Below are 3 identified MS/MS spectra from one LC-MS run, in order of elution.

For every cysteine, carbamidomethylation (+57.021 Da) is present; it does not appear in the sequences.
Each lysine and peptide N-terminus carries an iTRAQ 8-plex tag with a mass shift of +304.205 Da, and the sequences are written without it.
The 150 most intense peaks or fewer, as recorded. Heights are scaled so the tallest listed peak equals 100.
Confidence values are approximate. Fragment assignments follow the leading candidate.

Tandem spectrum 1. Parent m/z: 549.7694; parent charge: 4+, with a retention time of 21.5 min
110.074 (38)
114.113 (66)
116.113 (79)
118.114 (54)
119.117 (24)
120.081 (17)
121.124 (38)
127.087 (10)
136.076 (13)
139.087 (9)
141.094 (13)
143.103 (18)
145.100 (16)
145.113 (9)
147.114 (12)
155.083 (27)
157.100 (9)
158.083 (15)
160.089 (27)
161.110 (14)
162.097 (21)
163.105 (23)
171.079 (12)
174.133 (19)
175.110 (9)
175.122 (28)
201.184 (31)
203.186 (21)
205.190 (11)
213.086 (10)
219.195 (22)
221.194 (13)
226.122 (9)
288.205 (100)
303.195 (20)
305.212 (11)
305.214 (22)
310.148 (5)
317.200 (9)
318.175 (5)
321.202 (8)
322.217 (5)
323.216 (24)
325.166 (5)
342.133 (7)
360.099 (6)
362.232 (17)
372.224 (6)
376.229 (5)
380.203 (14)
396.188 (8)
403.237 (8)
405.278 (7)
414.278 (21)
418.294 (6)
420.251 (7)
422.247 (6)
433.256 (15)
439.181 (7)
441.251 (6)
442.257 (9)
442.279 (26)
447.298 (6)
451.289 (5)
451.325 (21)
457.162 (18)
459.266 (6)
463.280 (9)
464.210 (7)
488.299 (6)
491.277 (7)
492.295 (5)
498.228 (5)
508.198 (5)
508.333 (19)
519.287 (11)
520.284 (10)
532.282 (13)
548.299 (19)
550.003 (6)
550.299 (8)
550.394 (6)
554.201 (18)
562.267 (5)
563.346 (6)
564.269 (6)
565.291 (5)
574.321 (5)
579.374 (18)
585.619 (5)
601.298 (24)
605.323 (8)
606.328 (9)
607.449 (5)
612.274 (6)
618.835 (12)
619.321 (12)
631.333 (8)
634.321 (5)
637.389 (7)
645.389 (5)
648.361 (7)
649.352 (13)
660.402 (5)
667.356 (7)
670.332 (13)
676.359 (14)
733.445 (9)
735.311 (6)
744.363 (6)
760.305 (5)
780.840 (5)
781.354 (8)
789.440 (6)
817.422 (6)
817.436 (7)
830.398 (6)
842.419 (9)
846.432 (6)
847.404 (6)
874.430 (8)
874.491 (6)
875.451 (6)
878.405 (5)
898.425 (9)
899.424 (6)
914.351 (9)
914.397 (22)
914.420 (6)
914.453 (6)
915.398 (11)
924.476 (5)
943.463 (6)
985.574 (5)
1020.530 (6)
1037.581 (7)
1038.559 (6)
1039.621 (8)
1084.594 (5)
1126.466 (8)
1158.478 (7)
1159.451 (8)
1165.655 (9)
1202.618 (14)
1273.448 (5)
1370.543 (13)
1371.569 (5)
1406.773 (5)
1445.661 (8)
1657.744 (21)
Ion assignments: 175.122 -> y1 +R | 288.205 -> y2 +L | 403.237 -> y3 +D | 532.282 -> y4 +E | 744.363 -> y6 +PD | 898.425 -> y8 +GP | 601.298 -> y10++ +FR | 1445.661 -> y12 +ED | 1657.744 -> y14 +PD | 585.619 -> y15+++ +P | 442.279 -> b1 +H | 414.278 -> a1 | 342.133 -> int(PDE) | 457.162 -> int(PDED) | 110.074 -> immonium H | 305.214 -> intact tag | 114.113 -> tag reporter | 116.113 -> tag reporter | 118.114 -> tag reporter | 119.117 -> tag reporter | 899.424 -> y8 M+1
Candidate: HPPDEDFRGPPDEDLR
Probability correct: 0.99
Modifications: only the fixed ones; Calculated mass: 2195.0550 Da; Mass error: -3.0 ppm; Matched intensity: 31%; Observed mass: 2195.048 Da

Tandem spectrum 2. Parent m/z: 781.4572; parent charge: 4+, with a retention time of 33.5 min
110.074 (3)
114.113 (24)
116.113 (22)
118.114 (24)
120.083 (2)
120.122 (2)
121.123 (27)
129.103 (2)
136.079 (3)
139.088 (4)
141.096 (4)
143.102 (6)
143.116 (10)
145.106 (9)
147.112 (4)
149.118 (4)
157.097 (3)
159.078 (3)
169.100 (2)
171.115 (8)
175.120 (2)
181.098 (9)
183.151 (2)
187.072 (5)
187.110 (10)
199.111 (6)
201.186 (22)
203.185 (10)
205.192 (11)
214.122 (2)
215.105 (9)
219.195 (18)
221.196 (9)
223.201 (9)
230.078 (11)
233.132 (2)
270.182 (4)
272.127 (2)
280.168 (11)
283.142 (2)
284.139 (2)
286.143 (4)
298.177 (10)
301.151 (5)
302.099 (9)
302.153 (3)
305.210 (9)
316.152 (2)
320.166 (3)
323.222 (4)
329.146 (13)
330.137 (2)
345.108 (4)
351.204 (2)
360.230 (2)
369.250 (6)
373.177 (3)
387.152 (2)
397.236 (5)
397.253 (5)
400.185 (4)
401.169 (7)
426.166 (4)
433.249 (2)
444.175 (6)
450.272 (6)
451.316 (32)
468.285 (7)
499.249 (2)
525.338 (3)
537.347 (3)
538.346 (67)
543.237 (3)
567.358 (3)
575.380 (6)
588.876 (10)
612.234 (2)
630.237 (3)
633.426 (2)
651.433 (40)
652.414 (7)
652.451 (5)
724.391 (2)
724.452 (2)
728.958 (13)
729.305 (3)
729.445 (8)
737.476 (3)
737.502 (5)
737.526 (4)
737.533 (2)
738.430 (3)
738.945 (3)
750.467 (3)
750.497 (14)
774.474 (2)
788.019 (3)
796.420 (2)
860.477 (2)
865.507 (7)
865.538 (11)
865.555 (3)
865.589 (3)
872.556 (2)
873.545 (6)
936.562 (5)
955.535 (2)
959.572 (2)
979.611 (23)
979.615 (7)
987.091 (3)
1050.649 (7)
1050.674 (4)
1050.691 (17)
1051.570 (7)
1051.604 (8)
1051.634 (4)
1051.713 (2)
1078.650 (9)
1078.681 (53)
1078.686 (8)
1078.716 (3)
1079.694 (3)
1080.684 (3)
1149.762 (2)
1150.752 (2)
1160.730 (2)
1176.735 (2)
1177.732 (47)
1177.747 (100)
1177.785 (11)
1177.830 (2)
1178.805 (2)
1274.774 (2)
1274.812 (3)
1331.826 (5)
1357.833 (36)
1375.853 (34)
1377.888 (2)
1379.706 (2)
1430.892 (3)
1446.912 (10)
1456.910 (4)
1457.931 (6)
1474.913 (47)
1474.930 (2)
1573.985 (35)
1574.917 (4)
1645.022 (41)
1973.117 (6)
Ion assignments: 451.316 -> y1 +K | 538.346 -> y2 +S | 651.433 -> y3 +L | 750.497 -> y4 +V | 865.538 -> y5 +D | 936.562 -> y6 +A | 1051.604 -> y7 +D | 1379.706 -> y11 | 737.502 -> b1 +K | 865.555 -> b2 +Q | 979.615 -> b3 +N | 1078.681 -> b4 +V | 1177.747 -> b5 +V | 1274.812 -> b6 +P | 1375.853 -> b7 +T | 1474.913 -> b8 +V | 1573.985 -> b9 +V | 1645.022 -> b10 +A | 872.556 -> b11++ +V | 987.091 -> b14++ +GGD | 633.426 -> y3-H2O | 1160.730 -> b5-NH3 | 1357.833 -> b7-H2O | 1456.910 -> b8-H2O | 728.958 -> b8-H2O++ | 729.445 -> b8-NH3++ | 1050.691 -> a4 | 129.103 -> int(VG-CO) | 157.097 -> int(VG) | 187.072 -> int(DA) | 230.078 -> int(GGD) | 270.182 -> int(VVA) | 298.177 -> int(VPT) | 302.099 -> int(DAD) | 329.146 -> int(VGGD) | 369.250 -> int(VVAV) | 387.152 -> int(GDVD) | 401.169 -> int(DVDA) | 305.210 -> intact tag | 114.113 -> tag reporter | 116.113 -> tag reporter | 118.114 -> tag reporter | 120.122 -> tag reporter | 1079.694 -> b4 M+1
Candidate: KQNVVPTVVAVGGDVDADVLSK
Probability correct: 0.99
Modifications: only the fixed ones; Calculated mass: 3121.8115 Da; Mass error: -3.8 ppm; Matched intensity: 56%; Observed mass: 3121.800 Da

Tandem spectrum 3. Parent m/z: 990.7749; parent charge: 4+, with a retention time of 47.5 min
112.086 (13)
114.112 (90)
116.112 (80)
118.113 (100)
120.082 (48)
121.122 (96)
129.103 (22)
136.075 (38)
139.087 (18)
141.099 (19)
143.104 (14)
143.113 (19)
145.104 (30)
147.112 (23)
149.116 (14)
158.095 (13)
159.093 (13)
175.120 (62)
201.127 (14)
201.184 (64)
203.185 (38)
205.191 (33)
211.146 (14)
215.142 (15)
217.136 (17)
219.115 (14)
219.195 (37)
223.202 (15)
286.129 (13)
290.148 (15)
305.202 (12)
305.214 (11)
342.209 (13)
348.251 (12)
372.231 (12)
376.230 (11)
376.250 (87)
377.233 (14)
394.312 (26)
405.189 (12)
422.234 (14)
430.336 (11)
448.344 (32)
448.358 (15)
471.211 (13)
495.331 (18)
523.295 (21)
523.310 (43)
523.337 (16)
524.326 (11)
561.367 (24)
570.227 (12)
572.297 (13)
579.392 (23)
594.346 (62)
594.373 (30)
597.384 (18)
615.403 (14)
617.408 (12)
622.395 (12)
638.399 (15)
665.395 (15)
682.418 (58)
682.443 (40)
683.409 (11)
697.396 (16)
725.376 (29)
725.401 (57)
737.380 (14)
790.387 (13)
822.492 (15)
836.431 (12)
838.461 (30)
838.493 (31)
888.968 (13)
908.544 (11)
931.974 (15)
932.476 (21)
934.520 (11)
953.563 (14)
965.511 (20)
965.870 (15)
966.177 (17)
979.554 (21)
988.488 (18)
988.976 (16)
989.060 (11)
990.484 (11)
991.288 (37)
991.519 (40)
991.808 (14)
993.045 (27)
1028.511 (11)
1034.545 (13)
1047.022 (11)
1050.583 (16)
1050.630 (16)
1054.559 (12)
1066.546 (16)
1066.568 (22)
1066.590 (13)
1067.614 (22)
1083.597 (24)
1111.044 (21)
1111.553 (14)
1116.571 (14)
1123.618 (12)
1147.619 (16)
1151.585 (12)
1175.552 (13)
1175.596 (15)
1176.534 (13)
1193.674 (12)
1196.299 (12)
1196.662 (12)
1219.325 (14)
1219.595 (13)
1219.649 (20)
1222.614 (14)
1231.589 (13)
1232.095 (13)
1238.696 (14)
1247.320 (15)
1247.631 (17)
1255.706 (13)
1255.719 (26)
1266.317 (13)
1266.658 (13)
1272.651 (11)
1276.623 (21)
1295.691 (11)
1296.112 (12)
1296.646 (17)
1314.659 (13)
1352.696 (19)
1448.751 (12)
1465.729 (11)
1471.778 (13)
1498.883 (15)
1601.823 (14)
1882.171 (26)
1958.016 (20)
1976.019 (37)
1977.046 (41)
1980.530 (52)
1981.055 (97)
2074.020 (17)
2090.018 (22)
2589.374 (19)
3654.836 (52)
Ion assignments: 175.120 -> y1 +R | 682.418 -> y6 | 1067.614 -> y10 | 1255.706 -> y12 +ST | 1601.823 -> y15 +MTN | 931.974 -> y18++ +SSS | 1976.019 -> y19 +I | 1231.589 -> y23++ | 965.511 -> y24+++ +K | 376.250 -> b1 +A | 523.310 -> b2 +F | 594.346 -> b3 +A | 725.401 -> b4 +M | 838.493 -> b5 +I | 1066.590 -> b7 +ID | 1498.883 -> b8 +K | 993.045 -> b12++ | 158.095 -> y1-NH3 | 665.395 -> y6-NH3 | 908.544 -> y8-NH3 | 979.554 -> y9-NH3 | 1050.583 -> y10-NH3 | 1238.696 -> y12-NH3 | 836.431 -> y16-NH3++ | 1958.016 -> y19-H2O | 2074.020 -> y20-NH3 | 1222.614 -> y23-H2O++ | 3654.836 -> b29-H2O | 348.251 -> a1 | 495.331 -> a2 | 697.396 -> a4 | 112.086 -> immonium R-NH3 | 305.214 -> intact tag | 114.112 -> tag reporter | 116.112 -> tag reporter | 118.113 -> tag reporter | 121.122 -> tag reporter | 932.476 -> y18++ M+1 | 1232.095 -> y23++ M+1
Candidate: AFAMIIDKLEEDISSSMTNSTAASRPPVTLR
Probability correct: 0.90
Modifications: only the fixed ones; Calculated mass: 3959.0957 Da; Mass error: -6.4 ppm; Matched intensity: 37%; Observed mass: 3959.070 Da

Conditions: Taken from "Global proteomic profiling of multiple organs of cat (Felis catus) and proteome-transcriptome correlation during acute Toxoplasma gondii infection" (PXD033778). This sample is of Felis catus origin. Experimental condition: time: 7 days post-infection. Protease for the digest: trypsin. Analysis was carried out on TripleTOF 5600.